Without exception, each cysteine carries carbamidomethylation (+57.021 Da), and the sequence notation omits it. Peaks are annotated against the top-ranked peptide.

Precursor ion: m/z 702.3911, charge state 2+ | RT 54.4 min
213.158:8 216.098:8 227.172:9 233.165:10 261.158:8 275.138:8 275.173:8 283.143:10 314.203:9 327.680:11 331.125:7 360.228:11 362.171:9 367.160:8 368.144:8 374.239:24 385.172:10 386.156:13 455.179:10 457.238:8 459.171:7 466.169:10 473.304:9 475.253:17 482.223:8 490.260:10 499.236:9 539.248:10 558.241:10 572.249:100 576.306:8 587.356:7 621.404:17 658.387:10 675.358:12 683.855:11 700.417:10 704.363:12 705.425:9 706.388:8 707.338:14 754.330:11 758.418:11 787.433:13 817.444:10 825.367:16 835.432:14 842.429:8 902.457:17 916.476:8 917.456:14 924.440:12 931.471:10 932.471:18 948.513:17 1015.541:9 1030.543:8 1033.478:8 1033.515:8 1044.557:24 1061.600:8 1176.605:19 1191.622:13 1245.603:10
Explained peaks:
- 213.16: b2
- 275.17: y2
- 360.23: b3
- 374.24: y3
- 457.24: y8-H2O++
- 473.30: b4
- 931.47: b8
- 1030.54: b9
- 1044.56: y9
- 1191.62: y10
Interpretation: VLFLDDDIVVQK
Estimated probability: 0.99
Mods: none | Calculated monoisotopic mass: 1402.7708 Da | Error: -2.2 ppm | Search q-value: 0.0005

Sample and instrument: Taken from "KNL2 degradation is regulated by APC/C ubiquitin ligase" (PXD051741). Sample species: Arabidopsis thaliana. Sample conditions: extract: IgG bead affinity purification, in-gel tryptic digest. Proteins were digested with trypsin. The data come from maXis.